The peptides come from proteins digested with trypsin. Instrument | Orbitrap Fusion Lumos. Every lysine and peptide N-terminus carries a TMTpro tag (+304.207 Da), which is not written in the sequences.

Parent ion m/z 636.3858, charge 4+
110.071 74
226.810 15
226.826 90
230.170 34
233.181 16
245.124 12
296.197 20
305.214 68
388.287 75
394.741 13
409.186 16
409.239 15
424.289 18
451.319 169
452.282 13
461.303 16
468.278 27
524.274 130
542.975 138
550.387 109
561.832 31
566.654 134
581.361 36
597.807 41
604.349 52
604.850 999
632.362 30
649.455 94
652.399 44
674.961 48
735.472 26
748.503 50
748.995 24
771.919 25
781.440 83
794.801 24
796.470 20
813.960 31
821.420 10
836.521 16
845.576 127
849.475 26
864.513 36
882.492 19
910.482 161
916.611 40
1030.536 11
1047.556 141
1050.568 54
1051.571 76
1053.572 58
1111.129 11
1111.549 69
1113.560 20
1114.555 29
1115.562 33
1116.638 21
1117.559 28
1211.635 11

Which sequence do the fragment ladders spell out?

The precursor at m/z 636.3858 with charge 4+ has a neutral mass of 2541.514 Da.

Here is the y series, read from the C-terminus and starting from water plus a proton (19.018):
y1 451.319: +432.301 = K(+304.21)
y2 550.387: +99.068 = V
y3 649.455: +99.068 = V
y5 845.576: +196.121 = a gap that fits P + V (order open)
y6 916.611: +71.035 = A
Subtracting the last y ion from MH+: 1625.91 = residues left unassigned

Starting from a proton (1.007), the b series reads from the N-terminus:
b1 468.278: +467.271 = Y with the terminal +304.21
b2 581.361: +113.083 = L/I
b3 652.399: +71.038 = A
b4 781.440: +129.041 = E
b5 910.482: +129.042 = E

Given the precursor mass, the b ion at 910.482 and the y ion at 916.611 break bonds that are 716.44 apart: residues left unassigned

Result: YLAEE<gap 716.44>A<gap 196.121>VVK, incomplete where a mass is shown. Mass does not tell L from I, so L stands for either.

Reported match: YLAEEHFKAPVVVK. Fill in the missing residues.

HFK[+304.2071] weighs 716.429, for the gap of 716.44.
PV weighs 196.121, for the gap of 196.121.
The whole peptide comes to 2541.514 Da, against 2541.514 measured.

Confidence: 0.99
Interpreted peaks:
110.071	H immonium
296.197	int(PVV)
305.214	intact tag
451.319	y1
468.278	b1
524.274	b6²⁺
542.975	b8³⁺
550.387	y2
566.654	b9³⁺
581.361	b2
597.807	b7²⁺
649.455	y3
652.399	b3
674.961	y7²⁺
781.440	b4
813.960	b8²⁺
845.576	y5
849.475	b9²⁺
882.492	a5
910.482	b5
916.611	y6